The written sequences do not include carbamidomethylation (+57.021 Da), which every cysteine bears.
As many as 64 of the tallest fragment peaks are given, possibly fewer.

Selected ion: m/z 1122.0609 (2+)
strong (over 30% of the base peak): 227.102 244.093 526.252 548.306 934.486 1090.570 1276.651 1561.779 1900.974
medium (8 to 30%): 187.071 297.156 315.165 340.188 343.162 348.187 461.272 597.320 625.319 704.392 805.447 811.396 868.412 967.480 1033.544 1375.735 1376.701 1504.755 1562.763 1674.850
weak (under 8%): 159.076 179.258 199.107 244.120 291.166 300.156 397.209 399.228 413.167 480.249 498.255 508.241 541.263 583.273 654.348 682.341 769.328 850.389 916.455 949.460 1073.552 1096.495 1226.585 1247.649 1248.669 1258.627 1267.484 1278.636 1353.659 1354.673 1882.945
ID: GEGVPELGEVWGVETGVSLGSGK (very strong)
Modifications: none
Monoisotopic mass: 2242.1117 Da
Precursor mass error: -2.0 ppm
Order taken from the database: G1-E2, P5-E6, G16-V17, S21-K23
Peak assignments: {"y3": 291.166, "y4": 348.187, "y5": 461.272, "y6": 548.306, "y8": 704.392, "y9": 805.447, "y10": 934.486, "y11": 1033.544, "y12": 1090.570, "y13": 1276.651, "y14": 1375.735, "y15": 1504.755, "y16": 1561.779, "y17": 1674.850, "y19": 1900.974, "b2": 187.071, "b3": 244.093, "b4": 343.162, "b7": 682.341, "b9": 868.412, "b10": 967.480, "y12-NH3": 1073.552, "y13-H2O": 1258.627, "y19-H2O": 1882.945, "b9-H2O": 850.389, "b10-H2O": 949.460, "a2": 159.076, "a4": 315.165, "a7": 654.348, "internal PE-CO": 199.107, "internal PE": 227.102, "internal ELG": 300.156, "internal PEL": 340.188, "internal PELG": 397.209, "internal PELGE": 526.252, "internal PELGEV": 625.319}

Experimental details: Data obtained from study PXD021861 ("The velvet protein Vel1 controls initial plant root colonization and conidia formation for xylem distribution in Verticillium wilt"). organism=Verticillium dahliae JR2. The study characterises the four velvet proteins of the plant-pathogenic fungus Verticillium dahliae (Vel1, Vel2, Vel3, Vos1) in development, secondary metabolism and tomato infection. For the proteomics part, GFP-tagged velvet proteins were affinity-purified from vegetative mycelium with GFP-Trap beads and compared with free GFP and wild-type controls to find interaction partners. Recorded for this sample: strain: JR2; material: mycelium; medium: potato dextrose medium; time: 72 h growth; extract: GFP-Trap affinity pull-down. Peptides were produced with trypsin as the protease. The peptides were measured on Q Exactive HF. Charge deconvolution was applied to those fragments whose charge was readable.